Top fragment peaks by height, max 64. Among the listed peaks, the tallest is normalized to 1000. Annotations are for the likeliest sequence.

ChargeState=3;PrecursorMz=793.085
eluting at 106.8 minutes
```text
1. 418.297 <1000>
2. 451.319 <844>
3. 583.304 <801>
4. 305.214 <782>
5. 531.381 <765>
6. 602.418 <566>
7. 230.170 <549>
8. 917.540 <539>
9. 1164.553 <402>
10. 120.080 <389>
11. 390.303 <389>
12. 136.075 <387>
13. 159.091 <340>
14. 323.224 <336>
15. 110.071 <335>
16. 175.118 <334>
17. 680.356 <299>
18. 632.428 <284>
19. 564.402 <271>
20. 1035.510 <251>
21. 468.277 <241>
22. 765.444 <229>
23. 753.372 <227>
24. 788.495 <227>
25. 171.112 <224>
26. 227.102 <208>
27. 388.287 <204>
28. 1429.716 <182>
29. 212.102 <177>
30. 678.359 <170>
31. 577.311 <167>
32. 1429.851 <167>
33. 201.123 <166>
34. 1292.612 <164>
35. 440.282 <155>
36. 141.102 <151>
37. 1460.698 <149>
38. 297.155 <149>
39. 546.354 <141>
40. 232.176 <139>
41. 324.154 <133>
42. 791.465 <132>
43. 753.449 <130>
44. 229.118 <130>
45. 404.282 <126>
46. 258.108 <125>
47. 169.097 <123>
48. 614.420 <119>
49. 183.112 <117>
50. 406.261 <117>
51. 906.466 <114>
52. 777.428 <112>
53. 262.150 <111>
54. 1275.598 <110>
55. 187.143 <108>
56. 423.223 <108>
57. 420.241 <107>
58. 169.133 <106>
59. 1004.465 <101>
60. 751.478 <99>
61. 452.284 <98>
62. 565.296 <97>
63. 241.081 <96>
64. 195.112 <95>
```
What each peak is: 159.09 -> imm W; 175.12 -> y1; 297.16 -> internal-PAQ; 305.21 -> cleaved tag; 390.30 -> a1; 418.30 -> b1; 531.38 -> b2; 577.31 -> y5; 602.42 -> b3; 678.36 -> y6; 777.43 -> y7; 788.50 -> b4; 906.47 -> y8; 917.54 -> b5; 1035.51 -> y9; 1164.55 -> y10; 1292.61 -> y11; 1460.70 -> y13
Peptide matches:
#1 [+304.2071]-LIAWEPAQEEEVTMVTAR (prob. 99%)
Chemical formula: C99[13C]7H170N24[15N]2O33S
Intensity explained: 41%
Cleavages seen: 13 of 17
From protein: Protein sidekick-2 (Sdk2, Q6V4S5)
Organism: Mus musculus
Precursor neutral mass: 2376.233 Da
Residues the ladder does not order: P6-A7, M14-A17

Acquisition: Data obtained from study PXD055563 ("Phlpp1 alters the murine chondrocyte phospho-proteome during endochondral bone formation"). Species: Mus musculus. Sample conditions: material: chondrocytes; extract: total protein (unenriched); fraction: 03. Protein digestion was performed with trypsin. The data come from Orbitrap Fusion Lumos.